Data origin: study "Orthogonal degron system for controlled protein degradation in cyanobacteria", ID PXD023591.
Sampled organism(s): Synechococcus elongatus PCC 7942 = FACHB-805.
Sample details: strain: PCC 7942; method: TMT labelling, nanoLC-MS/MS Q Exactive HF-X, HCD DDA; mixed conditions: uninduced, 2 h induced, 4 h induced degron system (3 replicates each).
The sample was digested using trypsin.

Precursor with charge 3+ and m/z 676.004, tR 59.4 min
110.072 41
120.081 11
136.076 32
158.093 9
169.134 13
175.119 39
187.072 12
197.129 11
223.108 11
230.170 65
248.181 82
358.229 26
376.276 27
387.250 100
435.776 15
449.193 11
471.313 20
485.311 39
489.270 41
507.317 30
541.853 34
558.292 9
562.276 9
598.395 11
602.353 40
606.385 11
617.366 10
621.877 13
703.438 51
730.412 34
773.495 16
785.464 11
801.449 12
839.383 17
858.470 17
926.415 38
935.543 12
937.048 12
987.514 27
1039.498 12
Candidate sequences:
1) [TMT6plex]-QMLQAGEISYNLNC[Carbamidomethyl]R (99%)
Modified residues: a TMT 6/10/11-plex tag on the N-terminus and carbamidomethylation on C14
Elemental formula: C82[13C]4H141N24[15N]O27S2
Calculated monoisotopic mass: 2024.9975 Da
Explained intensity: 42%
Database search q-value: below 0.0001
Source protein: NAD(P)H-quinone oxidoreductase subunit M (ndhM, Q31LQ7)
Order not fixed by the main ion series: Y10-N11, N13-C14
Fragment ions: y1 175.119; y3 449.193; y4 562.276; y6 839.383; y7 926.415; y8 1039.498; b1 358.229; b2 489.270; b3 602.353; b4 730.412; b5 801.449; b6 858.470; b7 987.514; y1-17 158.093; imm(Y) 136.076; cleaved tag 230.170